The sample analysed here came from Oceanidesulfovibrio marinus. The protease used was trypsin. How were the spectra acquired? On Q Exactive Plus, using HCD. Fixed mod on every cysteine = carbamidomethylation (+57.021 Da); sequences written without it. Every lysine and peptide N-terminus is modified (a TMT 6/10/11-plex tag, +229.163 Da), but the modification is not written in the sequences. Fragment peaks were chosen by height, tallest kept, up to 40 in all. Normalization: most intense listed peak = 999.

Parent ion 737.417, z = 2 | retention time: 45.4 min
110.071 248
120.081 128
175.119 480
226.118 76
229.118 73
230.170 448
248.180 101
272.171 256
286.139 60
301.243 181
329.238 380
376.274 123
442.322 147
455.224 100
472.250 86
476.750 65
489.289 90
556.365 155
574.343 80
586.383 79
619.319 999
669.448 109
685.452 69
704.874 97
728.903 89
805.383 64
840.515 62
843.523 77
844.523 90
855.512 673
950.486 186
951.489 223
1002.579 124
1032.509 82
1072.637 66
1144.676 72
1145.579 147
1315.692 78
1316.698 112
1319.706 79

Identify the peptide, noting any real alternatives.
  VLNIADFPAER [firm, 99%]

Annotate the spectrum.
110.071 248 n/a
120.081 128 F immonium
175.119 480 y1
226.118 76 n/a
229.118 73 n/a
230.170 448 cleaved tag
248.180 101 n/a
272.171 256 n/a
286.139 60 n/a
301.243 181 a1
329.238 380 b1
376.274 123 n/a
442.322 147 b2
455.224 100 y4-NH3
472.250 86 y4
476.750 65 n/a
489.289 90 n/a
556.365 155 b3
574.343 80 n/a
586.383 79 n/a
619.319 999 y5
669.448 109 b4
685.452 69 n/a
704.874 97 n/a
728.903 89 prec-NH3 2+
805.383 64 y7
840.515 62 n/a
843.523 77 n/a
844.523 90 n/a
855.512 673 b6
950.486 186 n/a
951.489 223 n/a
1002.579 124 b7
1032.509 82 y9
1072.637 66 n/a
1144.676 72 n/a
1145.579 147 n/a
1315.692 78 n/a
1316.698 112 n/a
1319.706 79 n/a